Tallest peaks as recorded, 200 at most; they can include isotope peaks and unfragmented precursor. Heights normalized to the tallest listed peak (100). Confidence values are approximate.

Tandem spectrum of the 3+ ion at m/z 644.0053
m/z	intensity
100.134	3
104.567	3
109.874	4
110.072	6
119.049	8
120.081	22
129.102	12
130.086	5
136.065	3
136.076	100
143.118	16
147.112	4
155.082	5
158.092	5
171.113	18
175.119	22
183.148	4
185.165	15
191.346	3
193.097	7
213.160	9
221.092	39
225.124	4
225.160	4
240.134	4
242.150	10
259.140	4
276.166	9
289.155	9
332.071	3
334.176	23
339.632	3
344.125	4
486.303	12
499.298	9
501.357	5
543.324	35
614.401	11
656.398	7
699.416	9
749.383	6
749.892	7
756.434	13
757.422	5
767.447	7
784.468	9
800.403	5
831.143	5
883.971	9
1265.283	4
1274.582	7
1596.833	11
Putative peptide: YGLVAFASSLDQIGPITR with a sodium ion in place of a proton (+21.982 Da); the site is not settled
Match confidence: fairly high
Explained peaks:
mz,ion
120.081,imm(F)
136.076,imm(Y)
143.118,internal GL-28
155.082,internal GP
158.092,y1-17
171.113,internal GL
175.119,y1
185.165,internal LV-28
193.097,a2
213.160,internal LV
221.092,b2
242.150,internal QI
259.140,y2-17
276.166,y2
334.176,b3
486.303,y4
543.324,y5
749.383,y14(2+)
749.892,y14(2+) isotope
767.447,y7-17
784.468,y7
883.971,y17(2+)
1596.833,y15

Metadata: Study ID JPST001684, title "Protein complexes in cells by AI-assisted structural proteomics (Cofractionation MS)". The sample under study is from Bacillus subtilis subsp. subtilis str. 168. Sample conditions: strain: 168. Digestion: trypsin. The instrument used was Q Exactive.